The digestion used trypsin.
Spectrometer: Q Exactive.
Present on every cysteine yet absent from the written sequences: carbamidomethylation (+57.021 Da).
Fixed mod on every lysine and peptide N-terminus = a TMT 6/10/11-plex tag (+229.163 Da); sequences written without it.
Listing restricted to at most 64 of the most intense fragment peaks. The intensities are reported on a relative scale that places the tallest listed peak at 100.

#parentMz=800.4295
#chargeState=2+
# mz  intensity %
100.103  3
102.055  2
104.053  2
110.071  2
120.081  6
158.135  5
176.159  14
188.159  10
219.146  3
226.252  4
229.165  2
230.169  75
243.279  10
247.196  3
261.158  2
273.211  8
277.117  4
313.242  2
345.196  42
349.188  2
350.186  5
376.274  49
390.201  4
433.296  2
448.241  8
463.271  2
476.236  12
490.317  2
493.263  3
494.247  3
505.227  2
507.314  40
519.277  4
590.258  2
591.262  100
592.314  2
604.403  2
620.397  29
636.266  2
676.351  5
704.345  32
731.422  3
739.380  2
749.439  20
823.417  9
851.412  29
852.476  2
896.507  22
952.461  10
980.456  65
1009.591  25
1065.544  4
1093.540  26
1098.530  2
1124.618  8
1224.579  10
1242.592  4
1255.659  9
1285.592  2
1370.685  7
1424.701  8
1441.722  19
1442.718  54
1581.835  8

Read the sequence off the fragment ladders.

A neutral mass of 1598.844 Da follows from the precursor at m/z 800.4295 with charge 2+.

y fragments, read from the C-terminus, starting with one water and one proton (19.018):
y1 376.274: +357.256 = K(+229.16)
y2 507.314: +131.040 = M
y3 620.397: +113.083 = L/I
y4 749.439: +129.042 = E
y5 896.507: +147.068 = F
y6 1009.591: +113.084 = L/I
y7 1124.618: +115.027 = D
y8 1255.659: +131.041 = M
Step from the last y ion to MH+: 344.19 = D with the terminal +229.16

With a proton (1.007) as the starting point, the b ladder from the N-terminus reads:
b1 345.196: +344.189 = D with the terminal +229.16
b2 476.236: +131.040 = M
b3 591.262: +115.026 = D
b4 704.345: +113.083 = L/I
b5 851.412: +147.067 = F
b6 980.456: +129.044 = E
b7 1093.540: +113.084 = L/I
b8 1224.579: +131.039 = M
Interval from the last b ion to the full peptide (MH+ less H2O): 357.26 = K(+229.16)

Matched peptide: DMDLFEIMK. Calculated mass: 1598.845 Da. The masses do not tell L from I, so that choice is not read from the ladders.

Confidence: 0.99
Labelled peaks:
376.27: y1
507.31: y2
620.40: y3
749.44: y4
896.51: y5
1009.59: y6
1124.62: y7
1255.66: y8
345.20: b1
476.24: b2
591.26: b3
704.35: b4
851.41: b5
980.46: b6
1093.54: b7
1224.58: b8
731.42: y4-H2O
448.24: a2
676.35: a4
823.42: a5
952.46: a6
1065.54: a7
261.16: int(LF)
277.12: int(FE)
390.20: int(LFE)
505.23: int(DLFE)
102.06: immonium E
104.05: immonium M
120.08: immonium F
230.17: tag ion